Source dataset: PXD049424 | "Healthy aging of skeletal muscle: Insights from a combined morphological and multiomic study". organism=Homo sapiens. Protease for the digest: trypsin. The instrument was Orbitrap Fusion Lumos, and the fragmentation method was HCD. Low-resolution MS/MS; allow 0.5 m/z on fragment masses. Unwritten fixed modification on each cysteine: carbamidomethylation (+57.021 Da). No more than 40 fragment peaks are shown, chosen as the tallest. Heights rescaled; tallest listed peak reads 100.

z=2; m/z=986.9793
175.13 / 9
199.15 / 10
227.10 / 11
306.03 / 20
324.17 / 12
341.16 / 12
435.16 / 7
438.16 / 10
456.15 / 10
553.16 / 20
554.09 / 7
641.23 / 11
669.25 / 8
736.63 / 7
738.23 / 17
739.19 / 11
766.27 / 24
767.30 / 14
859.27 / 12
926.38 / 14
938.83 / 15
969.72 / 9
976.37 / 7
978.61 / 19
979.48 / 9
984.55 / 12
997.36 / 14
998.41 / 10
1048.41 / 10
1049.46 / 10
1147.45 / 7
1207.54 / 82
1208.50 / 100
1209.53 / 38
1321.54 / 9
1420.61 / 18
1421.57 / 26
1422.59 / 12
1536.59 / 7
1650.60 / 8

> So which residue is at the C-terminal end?
Arginine (R).

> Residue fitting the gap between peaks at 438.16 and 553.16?
The gap equals 115.00 and corresponds to aspartate (D), which has a residue mass of 115.03.

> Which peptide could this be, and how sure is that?
1. PPENDGGVPISNYVVEMR, 99%

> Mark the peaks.
y1	175.13
b3-H2O or y2	306.03
b3	324.17
y3	435.16
b4	438.16
b5	553.16
b5 M+1	554.09
a8	738.23
b8	766.27
b8 M+1	767.30
y17(2+)	938.83
b10	976.37
y8	997.36
y8 M+1	998.41
y10	1207.54
y13	1420.61
b14-H2O	1421.57
b16-NH3	1650.60

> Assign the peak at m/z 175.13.
Peak m/z 175.13 -> y1: the last residue (R), charge 1+.

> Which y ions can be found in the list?
y1, y3, y8, y10, y13 and y17.

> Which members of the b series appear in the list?
b3, b4, b5, b8 and b10.

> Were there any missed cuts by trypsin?
Count: 0.